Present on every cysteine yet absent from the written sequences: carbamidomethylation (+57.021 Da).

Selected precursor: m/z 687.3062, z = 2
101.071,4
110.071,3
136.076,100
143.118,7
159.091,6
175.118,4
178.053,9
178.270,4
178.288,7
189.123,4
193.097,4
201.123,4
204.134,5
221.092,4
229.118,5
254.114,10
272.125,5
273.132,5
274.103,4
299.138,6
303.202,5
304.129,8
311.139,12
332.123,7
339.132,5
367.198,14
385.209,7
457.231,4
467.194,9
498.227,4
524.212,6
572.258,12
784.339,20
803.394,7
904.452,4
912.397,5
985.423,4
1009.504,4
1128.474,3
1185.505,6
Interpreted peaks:
b6	784.339
b4	572.258
W immonium	159.091
b10	1185.505
b7	912.397
a2	273.132
b3	457.231
y2	189.123
TDG internal	274.103
Q immonium	101.071
b9	1128.474
Peptide call: NWRDPDQTDGLG
Estimated probability: 0.99
Mods: none | Formula: C57H84N18O22 | Calculated mass: 1372.6008 Da | Intensity explained: 22% | Backbone bonds with an ion: 6 of 11 | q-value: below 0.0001 | Protein match: Gelsolin (GSN, P06396) | Location: 395-406 | Protein's organism: Homo sapiens | Cleavage: one end was not made by the enzyme

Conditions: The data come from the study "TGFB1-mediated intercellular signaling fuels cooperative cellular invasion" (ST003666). The origin of the sample is Homo sapiens. The sample: material: conditioned medium; strain: follower subpopulation. Protease: trypsin. Peptides were fragmented with HCD and the spectra were recorded on Thermo Orbitrap Fusion Lumos Tribrid.